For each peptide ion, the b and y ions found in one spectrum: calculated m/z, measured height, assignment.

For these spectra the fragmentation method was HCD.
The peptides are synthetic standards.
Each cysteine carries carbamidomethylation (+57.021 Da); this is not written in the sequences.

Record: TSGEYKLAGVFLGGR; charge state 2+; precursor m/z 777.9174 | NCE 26
175.1190,0.020 "y1"
189.0870,0.060 "b2"
232.1404,0.020 "y2"
246.1084,0.020 "b3"
289.1619,0.130 "y3"
375.1510,0.260 "b4"
402.2459,0.080 "y4"
509.3138,0.110 "y10++"
538.2144,0.240 "b5"
549.3143,0.240 "y5"
590.8455,0.270 "y11++"
648.3828,0.080 "y6"
655.3668,0.070 "y12++"
662.3508,0.020 "b13++"
666.3093,0.190 "b6"
683.8775,0.350 "y13++"
705.4042,0.680 "y7"
727.3936,0.170 "y14++"
776.4413,0.960 "y8"
779.3934,0.450 "b7"
850.4305,0.360 "b8"
889.5254,1.000 "y9"
907.4520,0.030 "b9"
1006.5204,0.120 "b10"
1017.6204,0.420 "y10"
1180.6837,0.190 "y11"
1266.6729,0.060 "b12"
1366.7478,0.020 "y13"

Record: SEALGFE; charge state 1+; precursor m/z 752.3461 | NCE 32
148.0604,0.100 "y1"
217.0819,0.450 "b2"
288.1190,1.000 "b3"
295.1288,0.200 "y2"
352.1503,0.050 "y3"
401.2031,0.040 "b4"
458.2245,0.040 "b5"
465.2344,0.050 "y4"

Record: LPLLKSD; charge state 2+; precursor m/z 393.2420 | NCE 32
134.0448,0.050 "y1"
211.1441,0.460 "b2"
221.0768,0.060 "y2"
324.2282,0.180 "b3"
336.7000,1.000 "y6++"
349.1718,0.500 "y3"
462.2558,0.590 "y4"
575.3399,0.470 "y5"
672.3926,0.230 "y6"

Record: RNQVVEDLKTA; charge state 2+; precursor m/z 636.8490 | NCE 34
191.1026,0.090 "y2"
271.1513,0.010 "b2"
299.1770,0.030 "b5++"
319.1976,0.100 "y3"
363.6983,0.010 "b6++"
399.2099,0.040 "b3"
421.2118,0.020 "b7++"
432.2816,0.040 "y4"
498.2783,0.100 "b4"
541.8013,0.010 "b9++"
592.3251,0.240 "b10++"
597.3467,0.130 "b5"
726.3893,0.100 "b6"
841.4163,1.000 "b7"
954.5003,0.420 "b8"
1082.5953,0.110 "b9"

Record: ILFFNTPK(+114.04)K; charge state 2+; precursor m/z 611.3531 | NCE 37
147.1128,0.030 "y1"
227.1754,0.400 "b2"
374.2438,0.050 "b3"
389.2507,0.120 "y2"
486.3035,1.000 "y3"
587.3511,0.200 "y4"
701.3940,0.230 "y5"
848.4625,0.280 "y6"
995.5309,0.290 "y7"
1108.6150,0.050 "y8"

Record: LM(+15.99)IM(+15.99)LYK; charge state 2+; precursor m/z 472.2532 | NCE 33
147.1128,0.620 "y1"
261.1267,0.800 "b2"
310.1761,0.430 "y2"
342.1935,0.030 "y5++"
374.2108,0.420 "b3"
415.7112,0.040 "y6++"
423.2602,0.320 "y3"
521.2462,0.240 "b4"
570.2956,0.380 "y4"
634.3303,0.050 "b5"
683.3796,1.000 "y5"
830.4150,0.480 "y6"

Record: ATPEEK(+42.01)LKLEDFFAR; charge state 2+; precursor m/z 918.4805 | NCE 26
175.1190,0.030 "y1"
540.2929,0.170 "y4"
654.8691,0.020 "y10++"
655.3198,0.040 "y5"
698.3356,0.050 "b6"
719.3904,0.070 "y11++"
783.9117,0.010 "y12++"
784.3624,0.080 "y6"
811.4196,0.050 "b7"
832.4381,1.000 "y13++"
882.9620,0.030 "y14++"
897.4465,0.170 "y7"
1025.5415,0.160 "y8"
1052.5986,0.030 "b9"
1138.6255,0.090 "y9"
1181.6412,0.010 "b10"
1296.6682,0.070 "b11"
1308.7311,0.040 "y10"
1437.7737,0.040 "y11"
1663.8690,0.020 "y13"

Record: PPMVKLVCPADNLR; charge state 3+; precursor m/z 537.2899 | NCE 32
175.1190,0.050 "y1"
195.1128,0.010 "b2"
288.2030,0.010 "y2"
326.1533,0.010 "b3"
333.7040,0.020 "b6++"
343.1850,0.230 "y6++"
383.2382,0.040 "b7++"
402.2459,0.140 "y3"
423.2003,0.140 "y7++"
425.2217,0.060 "b4"
463.2535,0.050 "b8++"
517.2729,0.140 "y4"
553.3167,0.090 "b5"
588.3100,0.170 "y5"
593.3240,0.080 "y10++"
604.8120,0.010 "b11++"
642.8583,0.060 "y11++"
666.4008,0.060 "b6"
685.3628,1.000 "y6"
708.3785,0.070 "y12++"
756.9049,0.340 "y13++"
765.4691,0.050 "b7"
845.3934,0.340 "y7"
925.4998,0.040 "b8"
944.4619,0.200 "y8"
1057.5459,0.150 "y9"
1185.6409,0.050 "y10"
1284.7092,0.010 "y11"

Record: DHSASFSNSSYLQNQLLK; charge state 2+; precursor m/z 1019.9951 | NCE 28
147.1128,0.070 "y1"
253.0931,1.000 "b2"
340.1252,0.370 "b3"
373.2809,0.120 "y3"
411.1623,0.240 "b4"
498.1943,0.130 "b5"
615.3824,0.150 "y5"
645.2627,0.100 "b6"
743.4410,0.110 "y6"
962.4816,0.260 "y17++"
1106.6205,0.100 "y9"
1193.6525,0.260 "y10"
1307.6954,0.220 "y11"
1394.7274,0.450 "y12"
1424.6077,0.110 "b13"
1541.7958,0.100 "y13"
1628.8279,0.090 "y14"

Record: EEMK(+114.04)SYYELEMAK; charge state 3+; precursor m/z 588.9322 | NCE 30
147.1128,0.160 "y1"
218.1499,0.260 "y2"
259.0925,0.180 "b2"
296.1622,0.040 "y5++"
349.1904,0.380 "y3"
390.1329,0.020 "b3"
442.2151,0.080 "y7++"
478.2330,0.420 "y4"
523.7468,0.010 "y8++"
591.3171,0.840 "y5"
632.2708,0.020 "b4"
644.2817,0.020 "b9++"
688.3317,0.070 "y10++"
719.3029,0.020 "b5"
720.3597,1.000 "y6"
753.8520,0.100 "y11++"
882.3662,0.030 "b6"
883.4230,0.780 "y7"
1046.4863,0.110 "y8"
1133.5183,0.120 "y9"
1174.4722,0.010 "b8"